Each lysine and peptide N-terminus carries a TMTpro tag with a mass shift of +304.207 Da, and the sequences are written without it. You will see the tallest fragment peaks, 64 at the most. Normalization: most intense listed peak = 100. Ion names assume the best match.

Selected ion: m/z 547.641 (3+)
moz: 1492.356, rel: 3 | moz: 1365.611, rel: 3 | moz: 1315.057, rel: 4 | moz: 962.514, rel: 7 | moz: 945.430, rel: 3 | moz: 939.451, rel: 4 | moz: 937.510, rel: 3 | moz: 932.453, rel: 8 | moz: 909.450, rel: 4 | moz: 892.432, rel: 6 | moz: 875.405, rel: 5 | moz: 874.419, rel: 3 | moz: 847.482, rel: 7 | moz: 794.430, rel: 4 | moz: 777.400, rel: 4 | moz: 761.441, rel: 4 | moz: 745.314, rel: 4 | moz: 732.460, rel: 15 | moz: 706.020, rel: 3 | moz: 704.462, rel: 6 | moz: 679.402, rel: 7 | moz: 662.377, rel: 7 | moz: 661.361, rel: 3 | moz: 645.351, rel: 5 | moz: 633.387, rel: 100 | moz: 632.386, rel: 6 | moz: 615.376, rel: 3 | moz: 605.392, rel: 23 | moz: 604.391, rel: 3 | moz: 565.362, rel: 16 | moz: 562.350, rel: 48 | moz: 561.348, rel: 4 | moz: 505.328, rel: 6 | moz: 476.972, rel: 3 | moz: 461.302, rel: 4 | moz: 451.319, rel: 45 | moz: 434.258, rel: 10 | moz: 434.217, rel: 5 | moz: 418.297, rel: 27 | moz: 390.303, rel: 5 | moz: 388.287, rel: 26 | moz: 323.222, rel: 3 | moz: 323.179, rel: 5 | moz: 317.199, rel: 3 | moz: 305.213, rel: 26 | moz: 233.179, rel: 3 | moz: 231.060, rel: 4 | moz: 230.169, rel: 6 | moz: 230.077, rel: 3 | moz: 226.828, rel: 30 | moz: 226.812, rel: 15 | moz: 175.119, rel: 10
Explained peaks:
633.387,b4+
562.350,b3+
451.319,y1+
418.297,b1+
305.213,cleaved tag
605.392,a4+
565.362,y2+
732.460,b5+
847.482,b6+
662.377,y3-NH3+
679.402,y3+
962.514,b7+
505.328,b2+
892.432,y5-NH3+
704.462,a5+
390.303,a1+
909.450,y5+
794.430,y4+
231.060,DD internal
777.400,y4-NH3+
615.376,b4-H2O+
230.077,DN internal
Peptide: ISGAVDDNNK
Chance of being right: 99%
Also possible: none
Mods: only the fixed ones
Chemical formula: C57[13C]14H119N15[15N]4O24
Backbone bonds with an ion: 9 of 9
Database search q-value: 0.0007
From protein: Helicase (hrpB, Q6MIP3)
Position in protein: 399-408
Organism: Bdellovibrio bacteriovorus
Neutral mass: 1639.901 Da
Order not shown by the fragments: none

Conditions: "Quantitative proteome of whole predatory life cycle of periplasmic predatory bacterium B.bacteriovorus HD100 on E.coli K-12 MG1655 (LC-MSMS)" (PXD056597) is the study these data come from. Species: Bdellovibrio bacteriovorus HD100. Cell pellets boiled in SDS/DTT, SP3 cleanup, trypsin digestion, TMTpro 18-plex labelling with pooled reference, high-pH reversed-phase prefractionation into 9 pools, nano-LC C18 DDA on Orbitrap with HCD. Experimental condition: strain: HD100 and K-12 MG1655; material: cell pellet; genotype: wild type; medium: Ca/HEPES buffer. The digesting enzyme was trypsin. Acquisition instrument: Orbitrap Fusion Lumos.